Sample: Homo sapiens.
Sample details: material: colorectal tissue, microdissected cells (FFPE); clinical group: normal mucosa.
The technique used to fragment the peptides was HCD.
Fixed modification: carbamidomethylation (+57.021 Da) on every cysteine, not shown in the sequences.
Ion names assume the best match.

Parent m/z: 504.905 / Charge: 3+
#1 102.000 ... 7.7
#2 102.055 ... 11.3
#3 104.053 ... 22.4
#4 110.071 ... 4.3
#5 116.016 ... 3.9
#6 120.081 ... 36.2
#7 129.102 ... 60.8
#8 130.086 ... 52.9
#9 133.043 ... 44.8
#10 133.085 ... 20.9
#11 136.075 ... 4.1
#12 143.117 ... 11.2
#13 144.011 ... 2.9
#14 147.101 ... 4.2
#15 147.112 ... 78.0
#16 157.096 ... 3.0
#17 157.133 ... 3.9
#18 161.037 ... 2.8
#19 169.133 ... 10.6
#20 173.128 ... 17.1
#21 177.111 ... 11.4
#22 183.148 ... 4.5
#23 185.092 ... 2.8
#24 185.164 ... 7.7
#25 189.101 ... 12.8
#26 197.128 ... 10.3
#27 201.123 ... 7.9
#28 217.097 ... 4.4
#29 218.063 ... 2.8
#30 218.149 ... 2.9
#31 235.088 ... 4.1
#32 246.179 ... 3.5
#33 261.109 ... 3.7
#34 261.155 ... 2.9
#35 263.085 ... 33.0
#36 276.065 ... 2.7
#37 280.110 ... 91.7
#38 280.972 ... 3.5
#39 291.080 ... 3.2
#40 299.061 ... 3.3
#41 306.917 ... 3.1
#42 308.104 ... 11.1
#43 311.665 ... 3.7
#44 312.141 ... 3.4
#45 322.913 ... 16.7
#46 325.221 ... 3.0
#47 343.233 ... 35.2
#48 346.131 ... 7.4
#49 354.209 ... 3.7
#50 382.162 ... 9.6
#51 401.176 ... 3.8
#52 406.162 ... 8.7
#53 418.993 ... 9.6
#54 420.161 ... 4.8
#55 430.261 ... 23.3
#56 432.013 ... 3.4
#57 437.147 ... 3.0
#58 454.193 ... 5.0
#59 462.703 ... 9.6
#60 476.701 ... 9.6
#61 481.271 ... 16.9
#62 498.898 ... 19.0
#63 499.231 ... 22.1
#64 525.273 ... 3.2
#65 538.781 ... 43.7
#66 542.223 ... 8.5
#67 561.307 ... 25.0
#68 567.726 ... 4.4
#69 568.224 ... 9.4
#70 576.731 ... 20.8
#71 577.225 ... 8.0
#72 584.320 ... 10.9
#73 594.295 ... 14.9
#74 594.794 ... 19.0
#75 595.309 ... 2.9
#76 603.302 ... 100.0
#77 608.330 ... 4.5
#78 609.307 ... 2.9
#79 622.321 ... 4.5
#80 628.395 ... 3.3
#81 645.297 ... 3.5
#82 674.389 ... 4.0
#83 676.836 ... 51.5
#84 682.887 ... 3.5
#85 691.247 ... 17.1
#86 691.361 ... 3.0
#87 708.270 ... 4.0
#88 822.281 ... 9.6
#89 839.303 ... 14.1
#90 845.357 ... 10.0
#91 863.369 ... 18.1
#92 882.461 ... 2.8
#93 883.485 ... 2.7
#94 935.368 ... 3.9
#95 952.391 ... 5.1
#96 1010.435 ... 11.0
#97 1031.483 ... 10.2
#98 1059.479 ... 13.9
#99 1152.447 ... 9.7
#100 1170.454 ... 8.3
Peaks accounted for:
147.112 y1+ +K
246.179 y2+ +V
343.233 y3+ +P
430.261 y4+ +S
561.307 y5+ +M
674.389 y6+ +I
481.271 y8++ +RM
538.781 y9++ +D
603.302 y10++ +E
676.836 y11++ +F
308.104 b2+ +CF
437.147 b3+ +E
708.270 b5+ +DR
839.303 b6+ +M
420.161 b6++
952.391 b7+ +I
476.701 b7++
542.223 b8++ +M
1170.454 b9+ +S
129.102 y1-H2O+
130.086 y1-NH3+
325.221 y3-H2O+
594.295 y10-H2O++
594.794 y10-NH3++
691.247 b5-NH3+
346.131 b5-NH3++
822.281 b6-NH3+
935.368 b7-NH3+
1152.447 b9-H2O+
576.731 b9-H2O++
577.225 b9-NH3++
133.043 a1+
280.110 a2+
498.898 precursor-H2O+++
499.231 precursor-NH3+++
157.096 internal-SP-CO
169.133 internal-PV-CO
185.092 internal-SP
197.128 internal-PV
401.176 internal-EDR
102.055 imm E
104.053 imm M
120.081 imm F
Proposed sequence: CFEDRMIMSPVK (0.99)
Modified residues: only the fixed ones
Molecular formula: C64H105N17O19S3
Calculated monoisotopic mass: 1511.6935 Da
Intensity explained: 71%
Neutral mass: 1511.693 Da